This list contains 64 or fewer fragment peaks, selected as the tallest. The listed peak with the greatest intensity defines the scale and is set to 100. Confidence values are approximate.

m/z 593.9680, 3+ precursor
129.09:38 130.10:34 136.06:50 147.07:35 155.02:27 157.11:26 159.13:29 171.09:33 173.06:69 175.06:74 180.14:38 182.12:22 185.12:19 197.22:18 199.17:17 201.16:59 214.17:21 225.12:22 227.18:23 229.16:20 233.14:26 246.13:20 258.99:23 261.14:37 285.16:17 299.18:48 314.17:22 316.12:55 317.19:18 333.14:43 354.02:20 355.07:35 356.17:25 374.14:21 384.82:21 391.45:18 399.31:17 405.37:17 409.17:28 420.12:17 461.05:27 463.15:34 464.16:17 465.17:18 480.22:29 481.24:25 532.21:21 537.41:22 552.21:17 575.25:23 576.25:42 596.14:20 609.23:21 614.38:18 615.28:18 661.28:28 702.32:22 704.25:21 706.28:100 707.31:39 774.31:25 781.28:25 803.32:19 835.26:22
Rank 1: AEIM[Oxidation]KDLQEPEFSVK, probability 0.99
Molecular formula: C78H126N18O27S
Calculated mass: 1778.8761 Da
Share of listed intensity explained: 30%
Bonds covered: 10 of 14
Protein: Histamine N-methyltransferase (Hnmt, Q91VF2)
Residues: 261-275
Taxon: Mus musculus
Residues whose order the peaks leave open: A1-E2, K5-D6, L7-E9
Fragment matches:
m/z 129.09: y_1-H2O
m/z 147.07: y_1
m/z 173.06: a_2
m/z 201.16: b_2
m/z 246.13: y_2
m/z 314.17: b_3
m/z 333.14: y_3
m/z 409.17: b_7²⁺ or y_7-H2O²⁺
m/z 461.05: b_4
m/z 480.22: y_4
m/z 609.23: y_5
m/z 704.25: b_6
m/z 706.28: y_6
m/z 707.31: y_6 iso1

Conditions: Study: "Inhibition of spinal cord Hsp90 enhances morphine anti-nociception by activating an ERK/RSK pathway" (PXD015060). Source organism: Mus musculus. Experimental condition: material: spinal cord lysate; extract: SDS-PAGE gel slice, in-gel trypsin digest. Instrument for these spectra: Orbitrap Fusion Lumos. Fragment m/z values are accurate only to about 0.5.